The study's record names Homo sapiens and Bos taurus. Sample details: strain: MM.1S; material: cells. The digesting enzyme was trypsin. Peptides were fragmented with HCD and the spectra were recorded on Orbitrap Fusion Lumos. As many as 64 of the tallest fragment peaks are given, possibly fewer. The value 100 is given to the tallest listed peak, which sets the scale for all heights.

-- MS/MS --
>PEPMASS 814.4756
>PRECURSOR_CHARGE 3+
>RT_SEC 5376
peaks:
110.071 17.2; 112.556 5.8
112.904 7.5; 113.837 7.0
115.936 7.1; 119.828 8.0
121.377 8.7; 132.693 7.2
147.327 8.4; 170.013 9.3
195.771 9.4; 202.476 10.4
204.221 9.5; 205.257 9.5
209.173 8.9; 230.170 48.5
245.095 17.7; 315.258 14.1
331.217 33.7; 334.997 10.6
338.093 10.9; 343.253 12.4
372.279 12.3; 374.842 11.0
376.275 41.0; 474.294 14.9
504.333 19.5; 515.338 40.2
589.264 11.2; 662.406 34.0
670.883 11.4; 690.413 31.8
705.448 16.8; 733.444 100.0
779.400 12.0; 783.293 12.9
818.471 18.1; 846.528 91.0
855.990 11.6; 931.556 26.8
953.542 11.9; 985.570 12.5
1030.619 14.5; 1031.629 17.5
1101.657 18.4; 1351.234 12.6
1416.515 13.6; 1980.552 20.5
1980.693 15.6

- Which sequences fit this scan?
    (+229.16)-TLAFAIPM(+15.99)IHAVLQWQK(+229.16), confident

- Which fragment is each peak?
  376.275  y1
504.333  y2
690.413  y3
818.471  y4
931.556  y5
1030.619  y6
1101.657  y7
331.217  b1
515.338  b3
662.406  b4
733.444  b5
846.528  b6
670.883  b10++
705.448  a5
245.095  PM(+15.99) internal
110.071  immonium H
230.170  intact tag
1031.629  y6 iso1

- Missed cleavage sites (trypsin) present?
  No, none.

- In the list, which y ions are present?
  y1, y2, y3, y4, y5, y6 and y7.

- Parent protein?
  ATP-dependent RNA helicase DDX24 (DDX24, Q9GZR7, Homo sapiens), residues 244 to 260.

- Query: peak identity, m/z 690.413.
  The m/z 690.413 peak is y3, meaning the last 3 residues (WQK), charge 1+.